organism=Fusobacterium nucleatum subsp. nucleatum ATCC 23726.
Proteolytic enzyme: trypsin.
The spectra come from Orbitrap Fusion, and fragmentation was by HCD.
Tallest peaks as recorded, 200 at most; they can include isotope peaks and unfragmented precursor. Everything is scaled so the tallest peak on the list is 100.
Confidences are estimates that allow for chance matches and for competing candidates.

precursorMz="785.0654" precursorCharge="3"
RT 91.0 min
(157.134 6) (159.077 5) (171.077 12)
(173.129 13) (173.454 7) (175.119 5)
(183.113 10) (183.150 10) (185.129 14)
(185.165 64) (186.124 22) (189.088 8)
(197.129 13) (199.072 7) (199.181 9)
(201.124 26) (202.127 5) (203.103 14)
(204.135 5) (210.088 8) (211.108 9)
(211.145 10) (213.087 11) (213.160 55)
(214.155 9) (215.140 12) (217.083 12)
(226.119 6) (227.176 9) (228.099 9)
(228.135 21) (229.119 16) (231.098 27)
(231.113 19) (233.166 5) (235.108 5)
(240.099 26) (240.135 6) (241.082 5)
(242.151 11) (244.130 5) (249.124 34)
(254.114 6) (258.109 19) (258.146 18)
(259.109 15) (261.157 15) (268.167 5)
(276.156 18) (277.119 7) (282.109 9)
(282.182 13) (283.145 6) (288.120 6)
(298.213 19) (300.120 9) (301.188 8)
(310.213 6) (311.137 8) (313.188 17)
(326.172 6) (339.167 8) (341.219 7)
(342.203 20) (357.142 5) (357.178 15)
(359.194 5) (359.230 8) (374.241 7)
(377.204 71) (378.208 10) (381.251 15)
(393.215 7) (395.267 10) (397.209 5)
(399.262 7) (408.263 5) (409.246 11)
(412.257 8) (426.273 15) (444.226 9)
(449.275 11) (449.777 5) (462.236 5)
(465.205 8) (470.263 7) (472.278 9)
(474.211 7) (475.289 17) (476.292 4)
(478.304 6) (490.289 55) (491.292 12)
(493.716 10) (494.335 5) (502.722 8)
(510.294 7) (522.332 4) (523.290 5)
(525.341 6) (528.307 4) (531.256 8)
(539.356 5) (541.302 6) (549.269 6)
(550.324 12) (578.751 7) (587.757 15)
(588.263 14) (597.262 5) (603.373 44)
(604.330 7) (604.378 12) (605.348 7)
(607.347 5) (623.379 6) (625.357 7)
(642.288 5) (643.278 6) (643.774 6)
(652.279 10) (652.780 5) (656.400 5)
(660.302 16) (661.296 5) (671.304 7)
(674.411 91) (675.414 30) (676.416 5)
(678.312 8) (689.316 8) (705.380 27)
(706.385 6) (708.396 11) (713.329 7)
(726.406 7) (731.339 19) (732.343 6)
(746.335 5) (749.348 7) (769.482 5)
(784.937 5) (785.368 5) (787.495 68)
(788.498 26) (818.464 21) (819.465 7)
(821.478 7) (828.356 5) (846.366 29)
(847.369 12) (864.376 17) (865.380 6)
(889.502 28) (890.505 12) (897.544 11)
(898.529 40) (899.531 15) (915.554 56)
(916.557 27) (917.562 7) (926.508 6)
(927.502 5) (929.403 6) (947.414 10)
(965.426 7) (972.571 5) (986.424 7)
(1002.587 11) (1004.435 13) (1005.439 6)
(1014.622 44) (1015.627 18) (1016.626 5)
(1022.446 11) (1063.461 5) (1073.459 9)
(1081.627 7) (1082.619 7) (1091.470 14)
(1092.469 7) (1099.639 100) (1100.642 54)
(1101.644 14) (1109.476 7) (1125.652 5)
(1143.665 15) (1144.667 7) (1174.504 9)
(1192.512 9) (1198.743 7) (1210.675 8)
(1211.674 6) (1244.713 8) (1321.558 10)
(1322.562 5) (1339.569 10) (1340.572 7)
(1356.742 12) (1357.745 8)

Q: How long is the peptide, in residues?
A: Peptide length = 22 residues.

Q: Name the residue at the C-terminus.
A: Lysine, written K.

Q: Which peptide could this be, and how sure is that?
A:
* EFGKSEADTGSTEVQIALLTEK (99%)

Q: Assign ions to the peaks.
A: 157.134 (internal-IA-CO); 159.077 (internal-TG); 171.077 (internal-ST-H2O); 185.129 (internal-IA); 186.124 (internal-GK); 189.088 (internal-ST); 197.129 (internal-LT-H2O); 199.072 (internal-SE-H2O); 199.181 (internal-LL-CO); 201.124 (internal-EV-CO); 202.127 (internal-EV-CO isotope); 203.103 (internal-TE-CO); 211.108 (internal-EV-H2O); 213.087 (internal-TE-H2O); 214.155 (internal-QI-CO); 215.140 (internal-LT); 217.083 (internal-SE); 227.176 (internal-LL); 228.135 (internal-VQ); 229.119 (internal-EV); 231.098 (internal-TE); 242.151 (internal-QI); 249.124 (a2); 258.146 (y2-H2O); 259.109 (b2-H2O); 276.156 (y2); 277.119 (b2); 288.120 (internal-SEA); 298.213 (internal-IAL); 313.188 (internal-QIA); 339.167 (internal-EVQ-H2O); 341.219 (internal-VQI); 357.178 (internal-EVQ); 359.194 (y3-H2O); 377.204 (y3); 378.208 (y3 isotope); 399.262 (internal-ALLT); 412.257 (internal-VQIA); 426.273 (internal-QIAL); 444.226 (b4-H2O); 449.275 (y8-H2O++); 449.777 (y8-H2O++ isotope); 462.236 (b4); 472.278 (y4-H2O); 474.211 (b9-H2O++); 490.289 (y4); 491.292 (y4 isotope); 502.722 (b10-H2O++); 531.256 (b5-H2O); 549.269 (b5); 603.373 (y5); 604.378 (y5 isotope); 656.400 (y6-H2O); 660.302 (b6-H2O); 674.411 (y6); 675.414 (y6 isotope); 676.416 (y6 2nd isotope); 678.312 (b6); 731.339 (b7-H2O); 732.343 (b7-H2O isotope); 749.348 (b7); 769.482 (y7-H2O); 787.495 (y7); 788.498 (y7 isotope); 846.366 (b8-H2O); 847.369 (b8-H2O isotope); 864.376 (b8); 865.380 (b8 isotope); 897.544 (y8-H2O); 898.529 (y8-NH3); 899.531 (y8-NH3 isotope); 915.554 (y8); 916.557 (y8 isotope); 917.562 (y8 2nd isotope); 947.414 (b9-H2O); 965.426 (b9); 1004.435 (b10-H2O); 1005.439 (b10-H2O isotope); 1014.622 (y9); 1015.627 (y9 isotope); 1016.626 (y9 2nd isotope); 1022.446 (b10); 1091.470 (b11-H2O); 1092.469 (b11-H2O isotope); 1109.476 (b11); 1125.652 (y10-H2O); 1143.665 (y10); 1144.667 (y10 isotope); 1192.512 (b12-H2O); 1244.713 (y11); 1321.558 (b13-H2O); 1322.562 (b13-H2O isotope); 1339.569 (b13); 1340.572 (b13 isotope)
Likely co-fragmented peptide: IVEQPLALTETLNK (2+), giving 213.160 (b2); 261.157 (y2); 342.203 (b3); 374.241 (y3); 470.263 (b4); 475.289 (y4); 604.330 (y5); 705.380 (y6); 818.464 (y7); 889.502 (y8); 1002.587 (y9); 1099.639 (y10); 1356.742 (y12)